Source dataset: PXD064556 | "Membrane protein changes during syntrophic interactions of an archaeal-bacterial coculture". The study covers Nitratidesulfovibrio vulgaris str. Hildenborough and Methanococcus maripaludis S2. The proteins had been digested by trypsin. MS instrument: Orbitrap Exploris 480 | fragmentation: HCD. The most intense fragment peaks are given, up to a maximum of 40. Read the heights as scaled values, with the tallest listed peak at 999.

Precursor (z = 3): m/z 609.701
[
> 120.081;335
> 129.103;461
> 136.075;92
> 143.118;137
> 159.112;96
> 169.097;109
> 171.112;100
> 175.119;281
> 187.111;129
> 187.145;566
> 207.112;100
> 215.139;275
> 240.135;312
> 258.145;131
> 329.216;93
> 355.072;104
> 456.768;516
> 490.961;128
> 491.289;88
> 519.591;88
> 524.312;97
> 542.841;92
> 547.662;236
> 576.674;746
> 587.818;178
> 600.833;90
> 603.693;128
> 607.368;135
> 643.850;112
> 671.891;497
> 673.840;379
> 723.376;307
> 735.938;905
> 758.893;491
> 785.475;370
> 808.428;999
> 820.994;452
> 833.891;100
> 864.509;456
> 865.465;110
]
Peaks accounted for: y(12)++ (735.938); y(15)+++ (576.674); y(11)++ (671.891); y(15)++ (864.509); y(14)++ (820.994); y(13)++ (785.475); b(3)-H2O (240.135); y(1) (175.119); y(14)+++ (547.662); y(10)++ (607.368); b(3) (258.145); b(2) (187.111); precursor-H2O+++ (603.693); b(2)-H2O (169.097); a(2) (159.112); y(9)++ (542.841)
Plausible peptides:
* VSAVKEELERLTLALR (0.99)
Mods: none | Intensity explained: 46% | Bonds covered: 8 of 15 | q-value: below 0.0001 | From protein: Arginine N-succinyltransferase, beta subunit, putative (DVU_1592, Q72BP2) | Organism: Nitratidesulfovibrio vulgaris | Residues whose order the peaks leave open: L8-L15